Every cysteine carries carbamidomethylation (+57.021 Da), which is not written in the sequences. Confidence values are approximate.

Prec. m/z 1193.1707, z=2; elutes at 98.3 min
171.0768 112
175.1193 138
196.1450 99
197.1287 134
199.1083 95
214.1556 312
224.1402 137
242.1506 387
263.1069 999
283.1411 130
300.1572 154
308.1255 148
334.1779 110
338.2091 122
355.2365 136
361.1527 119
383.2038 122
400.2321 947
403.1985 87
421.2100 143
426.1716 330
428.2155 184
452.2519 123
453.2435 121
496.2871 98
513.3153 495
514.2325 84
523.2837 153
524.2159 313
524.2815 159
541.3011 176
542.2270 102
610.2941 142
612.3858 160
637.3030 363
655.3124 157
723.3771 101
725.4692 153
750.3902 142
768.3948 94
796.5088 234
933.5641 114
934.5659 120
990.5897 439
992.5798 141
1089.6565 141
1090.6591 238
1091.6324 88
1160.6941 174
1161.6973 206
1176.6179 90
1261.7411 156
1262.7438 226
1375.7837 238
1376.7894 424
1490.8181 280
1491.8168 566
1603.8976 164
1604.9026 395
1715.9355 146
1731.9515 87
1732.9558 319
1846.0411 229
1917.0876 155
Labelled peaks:
y1	175.1193
y4	400.2321
y5	513.3153
y6	612.3858
y7	725.4692
y8	796.5088
y9	933.5641
y10	990.5897
y11	1089.6565
y12	1160.6941
y13	1261.7411
y14	1375.7837
y15	1490.8181
y16	1603.8976
y17	1731.9515
b2	242.1506
b3	355.2365
b5	541.3011
y4-NH3	383.2038
y5-NH3	496.2871
b2-H2O	224.1402
b3-NH3	338.2091
b4-H2O	452.2519
b5-H2O	523.2837
a2	214.1556
internal-IN[Deamidated]A	300.1572
internal-N[Deamidated]ALQ	428.2155
y9 isotope	934.5659
y12 isotope	1161.6973
y13 isotope	1262.7438
Plausible peptides:
* QLIN[Deamidated]ALQIN[Deamidated]NTAVGHALVLPAGR (confidence 0.80)
* QLIN[Deamidated]ALQINN[Deamidated]TAVGHALVLPAGR (confidence 0.15)
Source protein: Collagen alpha-3(VI) chain (COL6A3, P12111)
Location: 2550-2572

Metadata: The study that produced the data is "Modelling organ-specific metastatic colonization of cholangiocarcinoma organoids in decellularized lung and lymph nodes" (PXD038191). Organism: Homo sapiens. Sample details: material: decellularized lung tissue. Peptides were produced with trypsin as the protease. Mass spectrometer: Orbitrap Fusion Lumos. Fragmentation method: HCD.